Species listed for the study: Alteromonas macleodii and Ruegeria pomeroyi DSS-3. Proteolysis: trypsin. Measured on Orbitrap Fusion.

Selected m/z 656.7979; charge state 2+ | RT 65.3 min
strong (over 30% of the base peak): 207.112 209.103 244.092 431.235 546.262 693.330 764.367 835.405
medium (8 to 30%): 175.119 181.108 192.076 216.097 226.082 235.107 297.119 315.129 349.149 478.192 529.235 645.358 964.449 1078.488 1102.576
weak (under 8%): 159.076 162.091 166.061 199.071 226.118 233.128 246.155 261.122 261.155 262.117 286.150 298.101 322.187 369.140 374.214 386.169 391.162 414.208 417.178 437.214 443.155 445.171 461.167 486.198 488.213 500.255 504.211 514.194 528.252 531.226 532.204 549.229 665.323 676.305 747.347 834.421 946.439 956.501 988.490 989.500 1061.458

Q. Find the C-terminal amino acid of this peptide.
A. R, that is, arginine.

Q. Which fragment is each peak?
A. 175.119 (y1 +R), 374.214 (y3 +AQ), 431.235 (y4 +G), 546.262 (y5 +N[Deamidated]), 693.330 (y6 +F), 764.367 (y7 +A), 835.405 (y8 +A), 964.449 (y9 +E), 1078.488 (y10 +N), 235.107 (b2 +SF), 349.149 (b3 +N), 478.192 (b4 +E), 549.229 (b5 +A), 286.150 (y2-17), 414.208 (y4-17), 529.235 (y5-17), 676.305 (y6-17), 747.347 (y7-17), 946.439 (y9-18), 1061.458 (y10-17), 461.167 (b4-17), 532.204 (b5-17), 207.112 (a2), 216.097 (int(NE-28)), 226.082 (int(NE-18)), 244.092 (int(NE)), 262.117 (int(FN)), 297.119 (int(NEA-18)), 315.129 (int(NEA)), 386.169 (int(NEAA)), 391.162 (int(FNE))

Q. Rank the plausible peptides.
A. SFNEAAFN[Deamidated]GAQR
Probability correct: 99%

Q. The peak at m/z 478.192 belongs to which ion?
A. The annotation at m/z 478.192 is b4, which stands for the first 4 residues (SFNE), charge 1+.

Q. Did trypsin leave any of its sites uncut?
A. None present.

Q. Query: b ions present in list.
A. b2, b3, b4 and b5.